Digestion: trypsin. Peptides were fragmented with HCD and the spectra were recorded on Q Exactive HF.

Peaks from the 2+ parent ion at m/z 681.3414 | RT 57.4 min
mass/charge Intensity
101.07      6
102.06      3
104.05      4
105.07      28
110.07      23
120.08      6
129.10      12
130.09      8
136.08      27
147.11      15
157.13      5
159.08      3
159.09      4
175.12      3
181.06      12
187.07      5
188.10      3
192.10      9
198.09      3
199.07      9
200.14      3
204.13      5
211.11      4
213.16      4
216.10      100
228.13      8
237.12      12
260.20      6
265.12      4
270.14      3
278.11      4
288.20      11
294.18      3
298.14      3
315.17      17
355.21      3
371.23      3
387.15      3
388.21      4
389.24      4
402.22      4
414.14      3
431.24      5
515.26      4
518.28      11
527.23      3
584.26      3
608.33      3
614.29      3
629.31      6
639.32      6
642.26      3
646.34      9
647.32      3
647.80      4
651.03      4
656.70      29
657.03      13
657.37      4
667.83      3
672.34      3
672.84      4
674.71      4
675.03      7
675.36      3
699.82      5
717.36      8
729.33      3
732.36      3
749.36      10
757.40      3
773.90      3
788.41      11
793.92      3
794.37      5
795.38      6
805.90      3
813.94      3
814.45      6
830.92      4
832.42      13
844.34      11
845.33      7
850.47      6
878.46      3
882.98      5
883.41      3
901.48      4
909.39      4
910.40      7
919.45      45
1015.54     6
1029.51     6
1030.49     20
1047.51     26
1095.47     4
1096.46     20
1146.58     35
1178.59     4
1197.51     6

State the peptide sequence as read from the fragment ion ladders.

The precursor ion (m/z 681.3414, charge 2+) has a neutral mass of 1360.668 Da.

Reading the y ions from the C-terminus, with water plus a proton (19.018) as the start:
y1 147.11: +128.09 = K
y2 260.20: +113.09 = L/I
y3 389.24: +129.04 = E
y4 518.28: +129.04 = E
y5 646.34: +128.06 = Q
y6 832.42: +186.08 = W
y7 919.45: +87.03 = S
y8 1047.51: +128.06 = Q
y9 1146.58: +99.07 = V
From the final y ion to the full peptide (MH+): 215.10 = a gap that could be N + T, or Q + S

b fragments, read from the N-terminus, starting with one proton (1.007):
b2 216.10: +215.09 = a gap that could be N + T, or Q + S
b3 315.17: +99.07 = V

These steps get as far as (215.09 Da)VQSWQEELK, leaving the gaps open. Read L as L or I.

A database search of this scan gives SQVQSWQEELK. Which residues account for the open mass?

SQ accounts for the 215.09 gap (calc. 215.091).
The peptide's calculated mass is 1360.662 Da.

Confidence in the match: secure, 99%
Identified fragments:
| m/z | ion |
|---|---|
| 216.10 | b2 |
| 919.45 | y7 |
| 1146.58 | y9 |
| 1047.51 | y8 |
| 1030.49 | y8-NH3 |
| 315.17 | b3 |
| 147.11 | y1 |
| 832.42 | y6 |
| 129.10 | y1-H2O |
| 518.28 | y4 |
| 199.07 | b2-NH3 |
| 646.34 | y5 |
| 228.13 | int. QV |
| 130.09 | y1-NH3 |
| 101.07 | immonium Q |
| 260.20 | y2 |
| 629.31 | y5-NH3 |
| 1029.51 | y8-H2O |
| 159.09 | immonium W |
| 515.26 | y8-H2O++ |
| 672.84 | p-H2O++ isotope |
| 389.24 | y3 |
| 188.10 | a2 |
| 200.14 | int. QV-CO |
| 298.14 | b3-NH3 |
| 102.06 | immonium E |
| 198.09 | b2-H2O |
| 672.34 | p-H2O++ |
| 371.23 | y3-H2O |